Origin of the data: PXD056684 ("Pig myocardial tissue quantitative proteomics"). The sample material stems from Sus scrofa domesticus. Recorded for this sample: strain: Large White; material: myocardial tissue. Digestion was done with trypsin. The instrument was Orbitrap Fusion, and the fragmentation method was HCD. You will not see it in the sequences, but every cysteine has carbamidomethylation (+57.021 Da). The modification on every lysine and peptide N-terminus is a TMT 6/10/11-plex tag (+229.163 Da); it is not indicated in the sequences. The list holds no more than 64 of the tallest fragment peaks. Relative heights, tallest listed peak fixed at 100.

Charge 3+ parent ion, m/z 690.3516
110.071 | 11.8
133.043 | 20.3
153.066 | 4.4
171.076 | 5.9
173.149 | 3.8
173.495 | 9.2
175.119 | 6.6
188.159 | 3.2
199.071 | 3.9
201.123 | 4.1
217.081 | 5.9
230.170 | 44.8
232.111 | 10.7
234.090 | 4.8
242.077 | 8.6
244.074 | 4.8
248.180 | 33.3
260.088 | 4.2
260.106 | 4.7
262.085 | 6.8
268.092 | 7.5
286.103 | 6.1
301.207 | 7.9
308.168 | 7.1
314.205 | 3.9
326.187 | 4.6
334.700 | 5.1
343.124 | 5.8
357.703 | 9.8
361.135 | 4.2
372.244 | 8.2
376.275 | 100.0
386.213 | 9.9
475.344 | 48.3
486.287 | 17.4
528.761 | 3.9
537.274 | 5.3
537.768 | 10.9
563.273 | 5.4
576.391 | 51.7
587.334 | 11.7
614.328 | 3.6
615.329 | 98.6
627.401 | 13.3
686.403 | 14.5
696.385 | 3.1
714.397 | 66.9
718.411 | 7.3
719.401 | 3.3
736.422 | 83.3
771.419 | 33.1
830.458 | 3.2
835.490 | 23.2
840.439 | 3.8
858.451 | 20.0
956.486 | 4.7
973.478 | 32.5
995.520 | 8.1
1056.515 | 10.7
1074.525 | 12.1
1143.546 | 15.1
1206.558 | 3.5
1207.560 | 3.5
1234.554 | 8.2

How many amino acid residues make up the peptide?
A total of 15 residues.

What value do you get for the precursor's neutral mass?
2068.033 Da. Working: subtract the proton mass 1.00728 from the m/z, then multiply by 3.

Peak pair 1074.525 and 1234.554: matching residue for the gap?
The interval measures 160.029 and matches cysteine (C) with carbamidomethylation, residue mass 160.031.

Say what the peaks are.
376.275 = y1; 475.344 = y2; 576.391 = y3; 736.422 = y4; 835.490 = y5; 995.520 = y6; 301.207 = b1; 372.244 = b2; 486.287 = b3; 615.329 = b4; 714.397 = b5; 771.419 = b6; 858.451 = b7; 973.478 = b8; 1074.525 = b9; 1234.554 = b10; 718.411 = y4-H2O; 719.401 = y4-NH3; 696.385 = b5-H2O; 840.439 = b7-H2O; 1056.515 = b9-H2O; 587.334 = a4; 686.403 = a5; 830.458 = a7; 1206.558 = a10; 199.071 = int DT-H2O; 201.123 = int TV; 217.081 = int DT; 232.111 = int CV-CO; 234.090 = int TC-CO; 242.077 = int GSD-H2O; 244.074 = int TC-H2O; 260.088 = int GSD; 260.106 = int CV; 262.085 = int TC; 361.135 = int GSDT; 133.043 = Imm-C(cam); 230.170 = tag ion; 1207.560 = a10 M+1

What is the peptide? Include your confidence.
1) AANEVGSDTCVCTVK [99%]

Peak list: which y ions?
y1, y2, y3, y4, y5 and y6.

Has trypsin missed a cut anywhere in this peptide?
No.